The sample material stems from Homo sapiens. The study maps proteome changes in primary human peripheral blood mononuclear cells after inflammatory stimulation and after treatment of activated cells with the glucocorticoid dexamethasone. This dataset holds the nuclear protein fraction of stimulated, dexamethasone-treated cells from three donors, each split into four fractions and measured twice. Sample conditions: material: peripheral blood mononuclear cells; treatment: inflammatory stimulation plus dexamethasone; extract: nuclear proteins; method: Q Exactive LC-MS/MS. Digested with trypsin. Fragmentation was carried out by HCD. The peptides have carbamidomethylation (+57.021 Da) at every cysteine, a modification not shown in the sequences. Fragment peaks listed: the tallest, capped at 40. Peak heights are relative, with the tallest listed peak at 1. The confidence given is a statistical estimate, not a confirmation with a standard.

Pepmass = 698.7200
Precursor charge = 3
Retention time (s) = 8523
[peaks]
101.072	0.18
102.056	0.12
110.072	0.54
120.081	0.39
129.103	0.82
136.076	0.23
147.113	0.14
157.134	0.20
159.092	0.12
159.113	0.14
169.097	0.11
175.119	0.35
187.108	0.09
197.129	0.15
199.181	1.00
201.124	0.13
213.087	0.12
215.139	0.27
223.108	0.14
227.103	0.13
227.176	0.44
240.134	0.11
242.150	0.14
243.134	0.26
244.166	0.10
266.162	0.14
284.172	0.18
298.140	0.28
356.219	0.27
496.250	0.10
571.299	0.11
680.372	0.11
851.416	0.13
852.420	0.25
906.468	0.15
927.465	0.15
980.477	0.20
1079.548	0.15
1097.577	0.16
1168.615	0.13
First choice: LIEILSEKAGIIQDTWHK [90%]
Modifications: none
Elemental formula: C96H156N24O28
Precursor mass error: -6.6 ppm
Matched intensity: 52%
Protein: Ribosome-binding protein 1 (RRBP1, Q9P2E9)
Taxon: Homo sapiens
Observed mass: 2093.138 Da
Stretches of unproven order: I4-K8, G10-I11, I12-D14, T15-W16
Ions assigned:
a2	199.181
y1-H2O	129.103
imm(H)	110.072
b2	227.176
b3	356.219
imm(Q)	101.072
y2	284.172
y9	1097.577
y7	927.465
y1	147.113
AGI internal	242.150
y2-H2O	266.162
y10	1168.615
imm(W)	159.092
imm(E)	102.056
y4	571.299